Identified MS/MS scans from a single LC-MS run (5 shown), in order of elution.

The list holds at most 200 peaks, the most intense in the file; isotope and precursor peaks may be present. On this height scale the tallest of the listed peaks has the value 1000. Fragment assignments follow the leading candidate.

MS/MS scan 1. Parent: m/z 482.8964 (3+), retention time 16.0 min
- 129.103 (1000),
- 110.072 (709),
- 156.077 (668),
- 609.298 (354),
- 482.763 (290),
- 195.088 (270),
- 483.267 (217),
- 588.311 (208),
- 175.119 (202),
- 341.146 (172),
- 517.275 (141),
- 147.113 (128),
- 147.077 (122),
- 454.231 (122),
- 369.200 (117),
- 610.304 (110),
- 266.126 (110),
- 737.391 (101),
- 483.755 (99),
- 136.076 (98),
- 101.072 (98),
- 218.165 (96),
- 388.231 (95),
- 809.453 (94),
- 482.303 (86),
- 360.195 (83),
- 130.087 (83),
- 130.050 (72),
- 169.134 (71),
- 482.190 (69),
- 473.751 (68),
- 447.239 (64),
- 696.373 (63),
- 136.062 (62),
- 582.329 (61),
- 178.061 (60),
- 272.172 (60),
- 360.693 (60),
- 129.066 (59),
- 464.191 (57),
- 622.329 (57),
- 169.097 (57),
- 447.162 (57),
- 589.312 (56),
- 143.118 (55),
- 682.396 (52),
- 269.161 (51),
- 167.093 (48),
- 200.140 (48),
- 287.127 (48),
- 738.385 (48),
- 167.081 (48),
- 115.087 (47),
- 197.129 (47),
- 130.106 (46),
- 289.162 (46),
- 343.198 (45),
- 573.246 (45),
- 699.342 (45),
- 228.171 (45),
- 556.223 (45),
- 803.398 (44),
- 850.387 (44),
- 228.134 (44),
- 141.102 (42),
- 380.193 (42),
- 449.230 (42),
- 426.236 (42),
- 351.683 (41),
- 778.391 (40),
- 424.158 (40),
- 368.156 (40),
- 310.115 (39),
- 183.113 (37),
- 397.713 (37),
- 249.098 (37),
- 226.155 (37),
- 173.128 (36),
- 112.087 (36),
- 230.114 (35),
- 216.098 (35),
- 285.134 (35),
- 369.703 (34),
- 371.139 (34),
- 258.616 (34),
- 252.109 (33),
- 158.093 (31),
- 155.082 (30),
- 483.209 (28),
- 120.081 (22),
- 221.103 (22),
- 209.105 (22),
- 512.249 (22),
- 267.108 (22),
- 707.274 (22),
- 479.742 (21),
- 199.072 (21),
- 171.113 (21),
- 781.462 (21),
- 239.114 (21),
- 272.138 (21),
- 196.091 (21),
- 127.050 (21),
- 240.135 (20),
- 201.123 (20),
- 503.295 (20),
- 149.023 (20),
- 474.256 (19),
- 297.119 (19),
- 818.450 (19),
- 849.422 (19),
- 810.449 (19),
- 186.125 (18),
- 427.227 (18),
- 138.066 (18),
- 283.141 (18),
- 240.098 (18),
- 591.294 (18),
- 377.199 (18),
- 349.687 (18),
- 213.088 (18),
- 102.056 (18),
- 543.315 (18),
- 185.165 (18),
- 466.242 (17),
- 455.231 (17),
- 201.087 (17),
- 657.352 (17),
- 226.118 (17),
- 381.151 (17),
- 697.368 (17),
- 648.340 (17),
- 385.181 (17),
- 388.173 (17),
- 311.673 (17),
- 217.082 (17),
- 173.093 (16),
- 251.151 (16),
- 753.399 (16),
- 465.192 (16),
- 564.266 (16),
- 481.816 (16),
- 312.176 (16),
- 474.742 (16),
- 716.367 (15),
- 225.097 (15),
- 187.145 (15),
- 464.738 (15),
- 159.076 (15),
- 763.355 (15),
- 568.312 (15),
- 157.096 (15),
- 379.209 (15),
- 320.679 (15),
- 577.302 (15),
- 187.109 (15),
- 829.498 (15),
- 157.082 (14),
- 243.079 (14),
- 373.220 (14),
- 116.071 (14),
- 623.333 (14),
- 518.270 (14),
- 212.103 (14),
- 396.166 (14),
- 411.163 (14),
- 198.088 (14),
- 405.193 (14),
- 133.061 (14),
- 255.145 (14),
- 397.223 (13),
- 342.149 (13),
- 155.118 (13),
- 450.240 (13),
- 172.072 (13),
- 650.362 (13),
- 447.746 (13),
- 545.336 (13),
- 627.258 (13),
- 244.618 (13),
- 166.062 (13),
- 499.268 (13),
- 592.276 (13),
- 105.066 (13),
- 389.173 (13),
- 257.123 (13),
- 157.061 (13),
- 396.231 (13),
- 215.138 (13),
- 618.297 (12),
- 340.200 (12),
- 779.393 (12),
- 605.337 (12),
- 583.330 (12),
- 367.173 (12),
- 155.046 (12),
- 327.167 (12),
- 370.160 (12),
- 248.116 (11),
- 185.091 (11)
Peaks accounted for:
  175.12 y(1)
  289.16 y(2)
  388.23 y(3)
  517.28 y(4)
  588.31 y(5)
  716.37 y(6)
  803.40 y(7)
  573.25 b(5)
  158.09 y(1)-17
  272.14 y(2)-17
  499.27 y(4)-18
  699.34 y(6)-17
  349.69 y(6)-18^2+
  243.08 b(2)-17
  371.14 b(3)-17
  556.22 b(5)-17
  627.26 b(6)-17
  101.07 a(1)
  102.06 imm. E
  112.09 imm. R-17
  589.31 y(5) M+1
Leading candidate: QMQQGASQAEVNR (prob. 90%)
Intensity explained: 12%; Precursor neutral mass: 1445.667 Da; Residues the ladder does not order: Q1-G5

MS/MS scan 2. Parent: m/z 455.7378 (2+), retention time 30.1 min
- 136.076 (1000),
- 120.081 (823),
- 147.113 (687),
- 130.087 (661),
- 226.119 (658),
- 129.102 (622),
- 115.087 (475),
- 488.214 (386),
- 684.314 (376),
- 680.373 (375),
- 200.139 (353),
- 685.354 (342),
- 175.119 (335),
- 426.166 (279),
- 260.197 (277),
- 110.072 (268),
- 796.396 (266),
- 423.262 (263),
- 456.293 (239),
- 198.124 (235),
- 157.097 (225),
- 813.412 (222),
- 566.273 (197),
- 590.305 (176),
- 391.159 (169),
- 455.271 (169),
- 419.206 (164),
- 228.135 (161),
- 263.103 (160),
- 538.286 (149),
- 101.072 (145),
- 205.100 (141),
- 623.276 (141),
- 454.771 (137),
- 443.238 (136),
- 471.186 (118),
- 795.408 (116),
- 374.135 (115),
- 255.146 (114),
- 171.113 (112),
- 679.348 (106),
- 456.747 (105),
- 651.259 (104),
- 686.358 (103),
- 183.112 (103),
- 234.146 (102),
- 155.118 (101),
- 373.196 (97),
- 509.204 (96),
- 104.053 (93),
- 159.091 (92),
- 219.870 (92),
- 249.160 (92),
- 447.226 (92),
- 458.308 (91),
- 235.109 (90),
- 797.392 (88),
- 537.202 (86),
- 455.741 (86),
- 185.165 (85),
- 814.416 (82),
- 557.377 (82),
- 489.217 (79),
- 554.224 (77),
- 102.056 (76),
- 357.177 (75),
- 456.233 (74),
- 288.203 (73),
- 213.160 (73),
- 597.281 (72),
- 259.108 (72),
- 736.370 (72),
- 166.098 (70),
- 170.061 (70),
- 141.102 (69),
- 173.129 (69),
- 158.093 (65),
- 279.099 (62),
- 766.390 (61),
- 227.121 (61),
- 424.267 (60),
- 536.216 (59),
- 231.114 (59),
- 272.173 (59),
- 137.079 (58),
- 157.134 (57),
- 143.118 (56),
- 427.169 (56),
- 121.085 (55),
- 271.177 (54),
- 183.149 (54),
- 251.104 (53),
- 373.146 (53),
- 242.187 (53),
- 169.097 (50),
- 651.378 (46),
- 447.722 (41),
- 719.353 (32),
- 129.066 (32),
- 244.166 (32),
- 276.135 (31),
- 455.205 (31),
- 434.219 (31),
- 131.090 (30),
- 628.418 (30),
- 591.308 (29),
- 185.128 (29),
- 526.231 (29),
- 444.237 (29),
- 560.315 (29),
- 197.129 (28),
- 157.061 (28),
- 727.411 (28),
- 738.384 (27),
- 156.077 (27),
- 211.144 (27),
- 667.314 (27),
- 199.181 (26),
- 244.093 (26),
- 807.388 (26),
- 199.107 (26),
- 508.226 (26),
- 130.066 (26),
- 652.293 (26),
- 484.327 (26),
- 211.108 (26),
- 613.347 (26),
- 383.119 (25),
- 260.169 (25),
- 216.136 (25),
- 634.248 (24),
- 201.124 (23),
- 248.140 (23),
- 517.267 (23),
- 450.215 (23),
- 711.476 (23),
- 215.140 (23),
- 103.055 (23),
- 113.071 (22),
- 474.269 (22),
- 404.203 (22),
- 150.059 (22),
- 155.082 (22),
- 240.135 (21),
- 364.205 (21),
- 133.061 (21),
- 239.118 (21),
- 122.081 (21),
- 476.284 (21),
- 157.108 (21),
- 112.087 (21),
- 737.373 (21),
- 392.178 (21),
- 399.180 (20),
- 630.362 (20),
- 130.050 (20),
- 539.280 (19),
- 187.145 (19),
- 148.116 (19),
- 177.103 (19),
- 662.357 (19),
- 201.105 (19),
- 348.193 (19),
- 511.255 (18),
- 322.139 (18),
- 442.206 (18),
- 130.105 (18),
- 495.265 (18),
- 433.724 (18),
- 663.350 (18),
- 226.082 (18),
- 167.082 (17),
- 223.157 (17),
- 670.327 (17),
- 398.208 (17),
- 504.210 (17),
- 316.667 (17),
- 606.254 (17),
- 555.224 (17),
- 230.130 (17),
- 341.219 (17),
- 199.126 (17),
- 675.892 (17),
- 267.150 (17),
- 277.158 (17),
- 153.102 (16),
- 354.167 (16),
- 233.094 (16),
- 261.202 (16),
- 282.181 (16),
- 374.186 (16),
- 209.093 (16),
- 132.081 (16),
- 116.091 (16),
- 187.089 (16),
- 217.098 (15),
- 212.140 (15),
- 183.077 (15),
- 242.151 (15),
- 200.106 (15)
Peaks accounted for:
  147.11 y(1)
  260.20 y(2)
  423.26 y(3)
  538.29 y(4)
  685.35 y(5)
  813.41 y(6)
  226.12 b(2)
  488.21 b(4)
  129.10 y(1)-18
  130.09 y(1)-17
  242.19 y(2)-18
  795.41 y(6)-18
  796.40 y(6)-17
  398.21 y(6)-18^2+
  209.09 b(2)-17
  471.19 b(4)-17
  634.25 b(5)-17
  198.12 a(2)
  447.23 prec-17^2+
  455.74 prec^2+
  235.11 int FD-28
  248.14 int QF-28
  251.10 int DY-28
  263.10 int FD
  276.14 int QF
  279.10 int DY
  391.16 int QFD
  426.17 int FDY
  554.22 int QFDY
  101.07 imm. Q
  120.08 imm. F
  136.08 imm. Y
  121.09 imm. F M+1
  131.09 y(1)-17 M+1
  137.08 imm. Y M+1
  148.12 y(1) M+1
  199.13 a(2) M+1
  227.12 b(2) M+1
  261.20 y(2) M+1
  424.27 y(3) M+1
  427.17 int FDY M+1
  489.22 b(4) M+1
  555.22 int QFDY M+1
  686.36 y(5) M+1
  797.39 y(6)-17 M+1
  814.42 y(6) M+1
Leading candidate: PQFDYLK (prob. 99%)
Intensity explained: 48%; Precursor neutral mass: 909.461 Da; Residues the ladder does not order: none

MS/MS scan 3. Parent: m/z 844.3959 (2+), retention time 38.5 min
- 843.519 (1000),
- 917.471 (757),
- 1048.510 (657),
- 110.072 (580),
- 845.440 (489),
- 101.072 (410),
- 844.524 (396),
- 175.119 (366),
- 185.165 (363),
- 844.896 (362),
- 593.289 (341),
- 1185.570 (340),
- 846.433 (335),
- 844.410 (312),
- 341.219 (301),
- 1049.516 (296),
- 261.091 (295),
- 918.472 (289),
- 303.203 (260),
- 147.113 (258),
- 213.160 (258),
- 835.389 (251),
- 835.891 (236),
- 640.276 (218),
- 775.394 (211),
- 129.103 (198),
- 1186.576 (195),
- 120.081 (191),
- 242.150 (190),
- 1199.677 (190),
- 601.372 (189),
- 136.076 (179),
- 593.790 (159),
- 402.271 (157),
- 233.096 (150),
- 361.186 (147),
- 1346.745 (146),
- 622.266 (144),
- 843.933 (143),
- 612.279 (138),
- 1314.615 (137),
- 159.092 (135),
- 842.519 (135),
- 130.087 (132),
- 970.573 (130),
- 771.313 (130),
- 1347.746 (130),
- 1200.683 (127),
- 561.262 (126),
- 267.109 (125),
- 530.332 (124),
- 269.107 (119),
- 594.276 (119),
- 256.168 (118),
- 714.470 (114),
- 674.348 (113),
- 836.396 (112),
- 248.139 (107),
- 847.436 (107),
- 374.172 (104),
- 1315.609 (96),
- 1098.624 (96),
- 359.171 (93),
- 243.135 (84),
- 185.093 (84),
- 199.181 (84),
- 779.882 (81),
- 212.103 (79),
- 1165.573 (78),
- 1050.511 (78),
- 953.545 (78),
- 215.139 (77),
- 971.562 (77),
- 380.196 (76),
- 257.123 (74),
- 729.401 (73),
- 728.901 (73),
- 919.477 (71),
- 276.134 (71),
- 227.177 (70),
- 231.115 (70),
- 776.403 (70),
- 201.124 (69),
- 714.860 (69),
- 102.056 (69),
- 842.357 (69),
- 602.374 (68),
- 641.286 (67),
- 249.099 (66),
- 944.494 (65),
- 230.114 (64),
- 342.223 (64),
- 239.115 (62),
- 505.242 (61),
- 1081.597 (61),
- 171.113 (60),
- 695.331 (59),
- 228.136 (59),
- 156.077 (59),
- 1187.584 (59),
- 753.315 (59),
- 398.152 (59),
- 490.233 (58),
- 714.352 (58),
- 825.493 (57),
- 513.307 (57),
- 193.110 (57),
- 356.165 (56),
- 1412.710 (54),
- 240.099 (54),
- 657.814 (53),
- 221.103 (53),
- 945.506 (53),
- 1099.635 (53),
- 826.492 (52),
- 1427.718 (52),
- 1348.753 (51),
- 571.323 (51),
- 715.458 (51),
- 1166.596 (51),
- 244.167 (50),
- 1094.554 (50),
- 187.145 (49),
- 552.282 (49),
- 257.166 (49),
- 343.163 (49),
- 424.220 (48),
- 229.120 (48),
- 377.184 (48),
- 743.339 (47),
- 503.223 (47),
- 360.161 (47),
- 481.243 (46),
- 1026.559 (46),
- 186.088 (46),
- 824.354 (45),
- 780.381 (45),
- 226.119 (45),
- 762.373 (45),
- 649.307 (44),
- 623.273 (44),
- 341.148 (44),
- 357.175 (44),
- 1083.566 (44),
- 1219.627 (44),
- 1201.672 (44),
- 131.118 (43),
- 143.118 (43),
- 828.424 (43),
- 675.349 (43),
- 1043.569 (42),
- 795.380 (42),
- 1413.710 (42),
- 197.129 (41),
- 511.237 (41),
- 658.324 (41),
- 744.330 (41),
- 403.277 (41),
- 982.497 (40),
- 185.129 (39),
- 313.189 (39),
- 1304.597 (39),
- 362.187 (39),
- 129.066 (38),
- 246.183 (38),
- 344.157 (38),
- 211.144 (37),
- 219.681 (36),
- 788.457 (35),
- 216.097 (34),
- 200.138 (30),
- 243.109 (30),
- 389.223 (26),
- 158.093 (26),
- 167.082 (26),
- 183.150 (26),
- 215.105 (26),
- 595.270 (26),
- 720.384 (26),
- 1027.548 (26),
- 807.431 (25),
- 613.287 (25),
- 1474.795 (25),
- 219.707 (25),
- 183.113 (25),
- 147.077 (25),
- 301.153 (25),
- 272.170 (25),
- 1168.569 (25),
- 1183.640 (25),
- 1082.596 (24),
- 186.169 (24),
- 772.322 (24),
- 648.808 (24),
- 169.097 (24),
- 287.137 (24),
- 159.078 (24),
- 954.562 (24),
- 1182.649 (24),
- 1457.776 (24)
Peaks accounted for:
  175.12 y(1)
  361.19 y(3)
  490.23 y(4)
  561.26 y(5)
  674.35 y(6)
  775.39 y(7)
  846.43 y(8)
  917.47 y(9)
  1048.51 y(10)
  1185.57 y(11)
  593.29 y(11)^2+
  1314.62 y(12)
  657.81 y(12)^2+
  714.35 y(13)^2+
  779.88 y(14)^2+
  261.09 b(2)
  374.17 b(3)
  503.22 b(4)
  640.28 b(5)
  771.31 b(6)
  842.36 b(7)
  158.09 y(1)-17
  287.14 y(2)-17
  344.16 y(3)-17
  828.42 y(8)-18
  648.81 y(12)-18^2+
  356.17 b(3)-18
  622.27 b(5)-18
  753.32 b(6)-18
  824.35 b(7)-18
  102.06 a(1)
  233.10 a(2)
  612.28 a(5)
  835.39 prec-18^2+
  185.13 int LA
  187.15 int TL-28
  197.13 int TL-18
  215.14 int TL
  239.12 int EH-28
  243.14 int LE
  249.10 int EH-18
  267.11 int EH
  269.11 int HM
  380.20 int LEH
  398.15 int EHM
  511.24 int MLEH
  110.07 imm. H
  362.19 y(3) M+1
  593.79 y(11)^2+ M+1
  613.29 a(5) M+1
  623.27 b(5)-18 M+1
  675.35 y(6) M+1
  714.86 y(13)^2+ M+1
  772.32 b(6) M+1
  776.40 y(7) M+1
  780.38 y(14)^2+ M+1
  835.89 prec-18^2+ M+1
  836.40 prec-18^2+ M+2
  847.44 y(8) M+1
  918.47 y(9) M+1
  919.48 y(9) M+2
  1049.52 y(10) M+1
  1050.51 y(10) M+2
  1186.58 y(11) M+1
  1187.58 y(11) M+2
  1315.61 y(12) M+1
Leading candidate: EMLEHMAATLAEGER (prob. 99%)
Intensity explained: 43%; Precursor neutral mass: 1686.777 Da; Residues the ladder does not order: G13-E14

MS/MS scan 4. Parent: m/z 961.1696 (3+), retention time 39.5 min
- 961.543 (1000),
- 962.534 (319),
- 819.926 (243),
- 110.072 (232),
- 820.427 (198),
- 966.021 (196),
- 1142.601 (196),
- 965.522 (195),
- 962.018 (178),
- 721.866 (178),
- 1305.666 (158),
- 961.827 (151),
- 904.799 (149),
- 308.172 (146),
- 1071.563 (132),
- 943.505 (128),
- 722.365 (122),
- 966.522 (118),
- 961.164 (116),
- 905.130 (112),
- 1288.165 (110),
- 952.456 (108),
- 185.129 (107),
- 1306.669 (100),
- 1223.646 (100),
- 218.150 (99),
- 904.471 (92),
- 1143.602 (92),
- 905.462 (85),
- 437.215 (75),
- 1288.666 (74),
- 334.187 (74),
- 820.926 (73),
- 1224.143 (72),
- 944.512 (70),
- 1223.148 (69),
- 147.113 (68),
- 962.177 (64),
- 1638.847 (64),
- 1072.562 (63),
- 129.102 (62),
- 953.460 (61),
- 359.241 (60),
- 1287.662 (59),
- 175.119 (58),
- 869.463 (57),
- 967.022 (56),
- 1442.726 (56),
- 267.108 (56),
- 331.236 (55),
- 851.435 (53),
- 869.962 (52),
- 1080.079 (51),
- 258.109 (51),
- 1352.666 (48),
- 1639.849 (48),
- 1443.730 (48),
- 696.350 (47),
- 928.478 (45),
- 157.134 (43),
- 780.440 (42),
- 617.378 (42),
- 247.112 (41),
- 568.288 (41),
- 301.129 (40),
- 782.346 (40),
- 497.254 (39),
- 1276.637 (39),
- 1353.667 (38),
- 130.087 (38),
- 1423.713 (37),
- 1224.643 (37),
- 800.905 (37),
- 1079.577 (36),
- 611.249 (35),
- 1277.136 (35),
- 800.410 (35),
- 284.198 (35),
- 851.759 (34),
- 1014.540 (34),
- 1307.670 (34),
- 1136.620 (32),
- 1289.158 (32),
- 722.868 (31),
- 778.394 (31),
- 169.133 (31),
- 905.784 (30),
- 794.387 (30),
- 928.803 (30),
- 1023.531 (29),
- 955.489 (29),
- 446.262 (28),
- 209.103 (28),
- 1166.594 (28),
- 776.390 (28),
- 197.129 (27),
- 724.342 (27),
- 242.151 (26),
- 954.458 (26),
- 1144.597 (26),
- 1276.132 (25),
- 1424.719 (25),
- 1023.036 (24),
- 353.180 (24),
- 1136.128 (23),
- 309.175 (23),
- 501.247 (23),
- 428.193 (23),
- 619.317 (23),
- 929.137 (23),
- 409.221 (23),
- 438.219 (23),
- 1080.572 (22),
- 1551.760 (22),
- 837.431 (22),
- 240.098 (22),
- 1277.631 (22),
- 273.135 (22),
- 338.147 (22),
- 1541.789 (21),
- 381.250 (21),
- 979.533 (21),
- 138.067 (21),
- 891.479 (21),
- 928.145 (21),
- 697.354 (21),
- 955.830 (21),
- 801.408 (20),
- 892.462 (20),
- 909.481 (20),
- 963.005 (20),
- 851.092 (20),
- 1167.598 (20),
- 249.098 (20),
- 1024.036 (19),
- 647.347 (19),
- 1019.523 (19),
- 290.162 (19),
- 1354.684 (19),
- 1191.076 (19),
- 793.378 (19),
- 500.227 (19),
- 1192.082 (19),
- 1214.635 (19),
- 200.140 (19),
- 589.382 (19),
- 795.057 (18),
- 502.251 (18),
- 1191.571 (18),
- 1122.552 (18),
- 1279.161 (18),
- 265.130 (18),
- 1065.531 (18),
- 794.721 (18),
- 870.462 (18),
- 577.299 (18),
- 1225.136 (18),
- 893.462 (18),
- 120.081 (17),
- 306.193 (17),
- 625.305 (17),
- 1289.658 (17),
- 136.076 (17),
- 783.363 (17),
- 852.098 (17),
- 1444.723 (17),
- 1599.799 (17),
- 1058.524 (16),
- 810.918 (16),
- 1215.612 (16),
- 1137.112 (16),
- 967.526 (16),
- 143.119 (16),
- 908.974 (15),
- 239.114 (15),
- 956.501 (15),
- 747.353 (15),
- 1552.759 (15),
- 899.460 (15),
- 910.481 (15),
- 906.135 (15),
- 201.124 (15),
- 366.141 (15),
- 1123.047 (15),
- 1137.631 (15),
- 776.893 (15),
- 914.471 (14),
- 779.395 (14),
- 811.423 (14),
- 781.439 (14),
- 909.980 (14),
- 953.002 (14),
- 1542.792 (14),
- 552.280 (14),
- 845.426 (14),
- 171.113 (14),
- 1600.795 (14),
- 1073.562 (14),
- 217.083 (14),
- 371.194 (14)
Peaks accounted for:
  147.11 y(1)
  218.15 y(2)
  331.24 y(3)
  446.26 y(4)
  577.30 y(5)
  793.38 y(7)
  908.97 y(16)^2+
  965.52 y(17)^2+
  1023.04 y(18)^2+
  1079.58 y(19)^2+
  1136.13 y(20)^2+
  1223.15 y(21)^2+
  1287.66 y(22)^2+
  928.15 y(24)^3+
  171.11 b(2)
  308.17 b(3)
  437.22 b(4)
  724.34 b(6)
  837.43 b(7)
  952.46 b(8)
  780.44 b(13)^2+
  909.48 b(15)^2+
  1276.13 b(22)^2+
  129.10 y(1)-18
  130.09 y(1)-17
  200.14 y(2)-18
  201.12 y(2)-17
  1214.64 y(21)-17^2+
  1279.16 y(22)-17^2+
  290.16 b(3)-18
  143.12 a(2)
  409.22 a(4)
  696.35 a(6)
  955.49 prec-17^3+
  961.16 prec^3+
  338.15 int AHE
  110.07 imm. H
  309.18 b(3) M+1
  438.22 b(4) M+1
  697.35 a(6) M+1
  909.98 b(15)^2+ M+1
  910.48 b(15)^2+ M+2
  928.48 y(24)^3+ M+1
  953.46 b(8) M+1
  954.46 b(8) M+2
  955.83 prec-17^3+ M+1
  966.02 y(17)^2+ M+1
  966.52 y(17)^2+ M+2
  967.02 y(17)^2+ M+3
  1023.53 y(18)^2+ M+1
  1024.04 y(18)^2+ M+2
  1080.08 y(19)^2+ M+1
  1080.57 y(19)^2+ M+2
  1136.62 y(20)^2+ M+1
  1137.11 y(20)^2+ M+2
  1223.65 y(21)^2+ M+1
  1224.14 y(21)^2+ M+2
  1224.64 y(21)^2+ M+3
  1276.64 b(22)^2+ M+1
  1277.14 b(22)^2+ M+2
  1277.63 b(22)^2+ M+3
  1288.17 y(22)^2+ M+1
  1288.67 y(22)^2+ M+2
  1289.16 y(22)^2+ M+3
Leading candidate: VAHEC[Propionamide]ILDIRPLKEETGISEMDIAK (prob. 99%)
Intensity explained: 31%; Precursor neutral mass: 2880.487 Da; Residues the ladder does not order: R10-K13, T16-I18, S19-E20
Looks chimeric with: AIVPVHYAGAPLQMDALR [z=2] - y(1) 175.12, b(2) 185.13, b(3) 284.20, y(3) 359.24, b(4) 381.25, b(6) 617.38, y(8) 943.51, b(10) 979.53, y(9) 1014.54, y(10) 1071.56, y(11) 1142.60, y(12) 1305.67, y(13) 1442.73, y(14) 1541.79, y(15) 1638.85

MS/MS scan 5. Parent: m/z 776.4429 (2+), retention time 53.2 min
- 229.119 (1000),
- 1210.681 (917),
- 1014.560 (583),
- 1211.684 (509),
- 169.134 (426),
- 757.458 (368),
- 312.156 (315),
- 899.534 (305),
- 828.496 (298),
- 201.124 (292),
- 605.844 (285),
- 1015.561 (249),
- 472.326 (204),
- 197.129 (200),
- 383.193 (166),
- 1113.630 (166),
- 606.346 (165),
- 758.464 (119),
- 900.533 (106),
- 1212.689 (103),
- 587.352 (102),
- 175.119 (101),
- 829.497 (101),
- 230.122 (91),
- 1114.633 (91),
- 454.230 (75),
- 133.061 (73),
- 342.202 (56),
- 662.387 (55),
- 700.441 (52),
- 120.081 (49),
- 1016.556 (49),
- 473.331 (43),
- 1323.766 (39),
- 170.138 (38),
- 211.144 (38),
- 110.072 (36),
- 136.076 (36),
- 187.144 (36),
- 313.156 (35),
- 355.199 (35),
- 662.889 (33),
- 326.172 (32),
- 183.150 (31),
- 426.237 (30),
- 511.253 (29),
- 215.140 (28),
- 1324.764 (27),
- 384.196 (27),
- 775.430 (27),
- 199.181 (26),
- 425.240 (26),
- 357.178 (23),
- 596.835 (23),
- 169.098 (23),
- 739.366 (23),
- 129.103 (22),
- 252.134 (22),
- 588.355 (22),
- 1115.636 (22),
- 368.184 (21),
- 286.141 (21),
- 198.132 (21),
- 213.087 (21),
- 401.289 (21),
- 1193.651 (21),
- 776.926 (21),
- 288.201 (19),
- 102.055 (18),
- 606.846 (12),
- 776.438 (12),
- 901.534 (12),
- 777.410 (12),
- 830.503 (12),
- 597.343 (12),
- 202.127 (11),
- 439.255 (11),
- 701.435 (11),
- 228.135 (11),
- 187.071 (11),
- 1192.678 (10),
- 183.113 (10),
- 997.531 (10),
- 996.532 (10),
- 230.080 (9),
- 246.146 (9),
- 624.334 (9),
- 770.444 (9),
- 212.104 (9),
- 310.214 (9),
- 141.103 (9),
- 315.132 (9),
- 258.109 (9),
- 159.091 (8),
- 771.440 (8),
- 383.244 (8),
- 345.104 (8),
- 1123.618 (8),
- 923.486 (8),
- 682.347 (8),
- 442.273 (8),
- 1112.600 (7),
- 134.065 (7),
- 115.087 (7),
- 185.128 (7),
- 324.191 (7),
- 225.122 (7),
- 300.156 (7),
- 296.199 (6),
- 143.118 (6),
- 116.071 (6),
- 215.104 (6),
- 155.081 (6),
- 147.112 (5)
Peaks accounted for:
  175.12 y(1)
  288.20 y(2)
  401.29 y(3)
  472.33 y(4)
  587.35 y(5)
  700.44 y(6)
  757.46 y(7)
  828.50 y(8)
  899.53 y(9)
  1014.56 y(10)
  1113.63 y(11)
  1210.68 y(12)
  605.84 y(12)^2+
  1323.77 y(13)
  662.39 y(13)^2+
  229.12 b(2)
  342.20 b(3)
  439.26 b(4)
  997.53 y(10)-17
  1192.68 y(12)-18
  1193.65 y(12)-17
  596.84 y(12)-18^2+
  324.19 b(3)-18
  201.12 a(2)
  776.44 prec^2+
  169.13 int PV-28
  183.15 int IP-28
  185.13 int AL
  187.07 int DA
  197.13 int PV
  211.14 int IP
  215.10 int VD
  258.11 int DAA
  286.14 int VDA
  300.16 int IDA
  310.21 int IPV
  312.16 int PVD
  315.13 int DAAG
  357.18 int VDAA
  383.19 int PVDA
  425.24 int IPVD
  454.23 int PVDAA
  511.25 int PVDAAG
  102.06 imm. E
  170.14 int PV-28 M+1
  198.13 int PV M+1
  202.13 a(2) M+1
  230.12 b(2) M+1
  313.16 int PVD M+1
  384.20 int PVDA M+1
  473.33 y(4) M+1
  588.36 y(5) M+1
  606.35 y(12)^2+ M+1
  606.85 y(12)^2+ M+2
  662.89 y(13)^2+ M+1
  758.46 y(7) M+1
  829.50 y(8) M+1
  830.50 y(8) M+2
  900.53 y(9) M+1
  901.53 y(9) M+2
  1015.56 y(10) M+1
  1016.56 y(10) M+2
  1114.63 y(11) M+1
  1115.64 y(11) M+2
  1211.68 y(12) M+1
  1212.69 y(12) M+2
  1324.76 y(13) M+1
Leading candidate: VEIPVDAAGIDALLR (prob. 99%)
Intensity explained: 91%; Precursor neutral mass: 1550.871 Da; Residues the ladder does not order: V1-E2

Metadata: Proteins were cut into peptides with trypsin. The measurements were made on Q Exactive.